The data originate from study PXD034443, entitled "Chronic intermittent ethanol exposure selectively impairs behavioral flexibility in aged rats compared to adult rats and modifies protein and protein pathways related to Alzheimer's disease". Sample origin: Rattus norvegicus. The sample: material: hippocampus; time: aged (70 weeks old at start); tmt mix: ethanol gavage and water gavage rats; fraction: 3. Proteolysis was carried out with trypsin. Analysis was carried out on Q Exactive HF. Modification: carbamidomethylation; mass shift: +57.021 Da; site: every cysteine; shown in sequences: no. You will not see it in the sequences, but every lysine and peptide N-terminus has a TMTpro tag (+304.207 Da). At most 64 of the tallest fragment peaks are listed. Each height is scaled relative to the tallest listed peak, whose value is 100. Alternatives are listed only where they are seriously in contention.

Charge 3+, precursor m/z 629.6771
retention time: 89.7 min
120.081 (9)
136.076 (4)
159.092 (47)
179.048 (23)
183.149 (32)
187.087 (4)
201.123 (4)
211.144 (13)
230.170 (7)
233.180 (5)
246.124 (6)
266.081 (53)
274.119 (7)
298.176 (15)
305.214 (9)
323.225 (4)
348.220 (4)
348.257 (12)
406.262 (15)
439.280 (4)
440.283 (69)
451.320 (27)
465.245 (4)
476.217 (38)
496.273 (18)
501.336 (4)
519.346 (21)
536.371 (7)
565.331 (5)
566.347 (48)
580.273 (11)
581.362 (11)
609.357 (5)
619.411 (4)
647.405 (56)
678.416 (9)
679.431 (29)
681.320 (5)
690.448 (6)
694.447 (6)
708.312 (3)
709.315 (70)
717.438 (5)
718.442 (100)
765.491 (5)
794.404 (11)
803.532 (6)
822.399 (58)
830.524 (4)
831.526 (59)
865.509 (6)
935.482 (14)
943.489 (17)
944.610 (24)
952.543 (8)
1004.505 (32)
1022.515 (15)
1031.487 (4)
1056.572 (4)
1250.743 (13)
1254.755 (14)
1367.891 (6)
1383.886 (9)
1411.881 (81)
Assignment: CN(deam)EIISWLDK, probability 99%
PTMs: deamidation on N2
Mass error: -0.5 ppm
Bond coverage: 9 of 9
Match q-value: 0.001
Explained peaks: 451.320 is y(1)+, 566.347 is y(2)+, 679.431 is y(3)+, 865.509 is y(4)+, 952.543 is y(5)+, 465.245 is b(1)+, 580.273 is b(2)+, 709.315 is b(3)+, 822.399 is b(4)+, 935.482 is b(5)+, 1022.515 is b(6)+, 1004.505 is b(6)-H2O+, 681.320 is a(3)+, 794.404 is a(4)+, 159.092 is immonium W, 305.214 is cleaved tag